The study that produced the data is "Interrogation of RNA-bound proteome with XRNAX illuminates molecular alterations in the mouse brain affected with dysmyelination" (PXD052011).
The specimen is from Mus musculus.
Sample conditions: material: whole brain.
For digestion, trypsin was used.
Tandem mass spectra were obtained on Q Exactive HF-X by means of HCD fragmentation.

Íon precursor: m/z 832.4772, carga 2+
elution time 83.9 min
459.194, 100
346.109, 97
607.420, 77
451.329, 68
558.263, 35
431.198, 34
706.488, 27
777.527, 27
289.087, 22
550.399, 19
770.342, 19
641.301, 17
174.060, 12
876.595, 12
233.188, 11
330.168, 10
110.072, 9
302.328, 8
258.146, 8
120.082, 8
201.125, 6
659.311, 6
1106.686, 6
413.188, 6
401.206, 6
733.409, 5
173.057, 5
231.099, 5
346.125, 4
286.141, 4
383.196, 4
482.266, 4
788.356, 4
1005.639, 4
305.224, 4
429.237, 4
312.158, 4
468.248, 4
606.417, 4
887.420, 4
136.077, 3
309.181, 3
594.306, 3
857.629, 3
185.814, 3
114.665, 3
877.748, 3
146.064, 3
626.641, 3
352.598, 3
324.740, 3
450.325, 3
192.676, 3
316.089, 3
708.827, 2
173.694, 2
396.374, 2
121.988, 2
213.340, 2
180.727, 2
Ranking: {"(ac)-MDGIVTEVAVGVK(tmtpro)": "firm, 99%"}
Modifications: acetylation on the N-terminus and a TMTpro tag on K13
Formula: C67[13C]7H127N15[15N]2O23S
Theoretical neutral mass: 1662.9187 Da
Bond coverage: 12 of 12
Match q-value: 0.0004
From protein: Polypyrimidine tract-binding protein 2 (Ptbp2, Q91Z31)
Observed mass: 1662.940 Da
Stretches of unproven order: none
Fragment matches: 146.06 -> a_1; 173.06 -> int(DG); 174.06 -> b_1; 201.13 -> int(VT); 231.10 -> int(TE); 286.14 -> int(DGI); 289.09 -> b_2; 312.16 -> int(VTE-18); 330.17 -> int(VTE); 346.11 -> b_3; 401.21 -> int(TEVA); 429.24 -> int(VTEV); 431.20 -> a_4; 451.33 -> y_1; 459.19 -> b_4; 550.40 -> y_2; 558.26 -> b_5; 607.42 -> y_3; 641.30 -> b_6-18; 659.31 -> b_6; 706.49 -> y_4; 770.34 -> b_7-18; 777.53 -> y_5; 788.36 -> b_7; 876.60 -> y_6; 887.42 -> b_8; 1005.64 -> y_7; 1106.69 -> y_8